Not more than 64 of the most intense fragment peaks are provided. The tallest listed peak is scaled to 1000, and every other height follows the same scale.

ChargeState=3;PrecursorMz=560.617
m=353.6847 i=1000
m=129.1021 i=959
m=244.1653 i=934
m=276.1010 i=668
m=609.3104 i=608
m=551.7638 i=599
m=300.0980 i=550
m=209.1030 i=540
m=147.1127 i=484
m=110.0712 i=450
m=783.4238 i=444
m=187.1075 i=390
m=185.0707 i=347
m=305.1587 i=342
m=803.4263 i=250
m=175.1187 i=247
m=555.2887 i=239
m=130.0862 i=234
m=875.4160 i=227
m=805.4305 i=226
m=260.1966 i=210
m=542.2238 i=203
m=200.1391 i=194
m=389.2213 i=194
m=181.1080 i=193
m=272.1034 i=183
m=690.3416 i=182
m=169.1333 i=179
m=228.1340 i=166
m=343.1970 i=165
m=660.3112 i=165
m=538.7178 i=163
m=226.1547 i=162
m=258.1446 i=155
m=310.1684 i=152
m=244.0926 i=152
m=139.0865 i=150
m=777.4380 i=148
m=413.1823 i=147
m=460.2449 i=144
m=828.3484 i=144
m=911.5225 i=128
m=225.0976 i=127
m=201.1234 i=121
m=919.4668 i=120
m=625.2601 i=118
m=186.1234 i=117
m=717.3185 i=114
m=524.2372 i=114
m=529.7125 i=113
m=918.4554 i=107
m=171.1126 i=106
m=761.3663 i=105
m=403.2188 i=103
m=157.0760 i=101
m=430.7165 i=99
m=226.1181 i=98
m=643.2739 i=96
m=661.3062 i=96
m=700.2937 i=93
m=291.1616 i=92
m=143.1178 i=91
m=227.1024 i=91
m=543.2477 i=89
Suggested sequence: SHRVEPVNTDDSVPK
Estimated confidence: near certain
PTMs: none
Molecular formula: C70H114N22O26
Calculated monoisotopic mass: 1678.8275 Da
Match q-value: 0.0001
Source protein: ADP ribosylation factor like GTPase 13B (ARL13B, F1MNI8)
Organism: Bos taurus
Observed mass: 1678.829 Da
Residues whose order the peaks leave open: S1-H2, R3-E5, T9-V13
Ions assigned: {"110.0712": "immonium H", "129.1021": "y1-H2O+", "130.0862": "y1-NH3+", "147.1127": "y1+", "225.0976": "b2+", "226.1547": "y2-H2O+", "244.1653": "y2+", "305.1587": "b5++", "353.6847": "b6++", "403.2188": "b7++", "460.2449": "b8++", "609.3104": "b5+", "761.3663": "y7+", "777.4380": "a7+", "805.4305": "b7+", "875.4160": "y8+", "919.4668": "b8+"}

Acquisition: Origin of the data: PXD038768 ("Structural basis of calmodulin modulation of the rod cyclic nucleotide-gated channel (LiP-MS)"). Sample: Bos taurus. Rod outer segments in LiP buffer, calmodulin titration, 5 min proteinase K or water, boiled, deoxycholate, TCEP/iodoacetamide, trypsin/Lys-C, C18 cleanup; Easy-nLC 1200 C18 120 min gradient, Orbitrap Exploris 480, 41-window DIA; pooled DDA for library. Proteins were subjected to digestion with trypsin. Peptides were fragmented with HCD and the spectra were recorded on Orbitrap Exploris 480.